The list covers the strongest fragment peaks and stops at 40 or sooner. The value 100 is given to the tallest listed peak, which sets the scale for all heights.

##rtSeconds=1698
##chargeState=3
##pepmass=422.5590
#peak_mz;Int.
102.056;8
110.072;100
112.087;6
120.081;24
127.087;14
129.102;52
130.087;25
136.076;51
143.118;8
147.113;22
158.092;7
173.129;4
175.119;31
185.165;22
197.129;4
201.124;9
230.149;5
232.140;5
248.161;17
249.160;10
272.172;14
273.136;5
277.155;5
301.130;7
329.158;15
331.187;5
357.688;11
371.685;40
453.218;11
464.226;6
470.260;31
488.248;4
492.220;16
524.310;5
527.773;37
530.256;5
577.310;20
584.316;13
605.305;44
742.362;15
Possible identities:
1. (cam)-RDYLHYITK (35%)
2. RD(cam)YLHYITK (35%)
The site of the modification is ambiguous.
Peak labels for the leading candidate:
* 147.113 = y1
* 248.161 = y2
* 524.310 = y4
* 331.187 = y5²⁺
* 329.158 = b2
* 492.220 = b3
* 605.305 = b4
* 742.362 = b5
* 371.685 = b5²⁺
* 453.218 = b6²⁺
* 129.102 = y1-H2O
* 130.087 = y1-NH3
* 230.149 = y2-H2O
* 464.226 = a3
* 577.310 = a4
* 249.160 = int. YL-CO
* 273.136 = int. HY-CO
* 277.155 = int. YL
* 301.130 = int. HY
* 110.072 = imm(H)
* 112.087 = imm(R-NH3)
* 136.076 = imm(Y)

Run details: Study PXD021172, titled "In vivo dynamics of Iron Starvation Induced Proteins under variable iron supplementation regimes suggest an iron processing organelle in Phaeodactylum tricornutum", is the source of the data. Organism: Phaeodactylum tricornutum. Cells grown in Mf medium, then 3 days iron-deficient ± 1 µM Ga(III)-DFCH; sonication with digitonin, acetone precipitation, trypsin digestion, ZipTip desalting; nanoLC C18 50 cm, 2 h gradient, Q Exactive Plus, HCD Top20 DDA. Sample conditions: material: cells. The digestion used trypsin. Acquisition was done on Q Exactive Plus.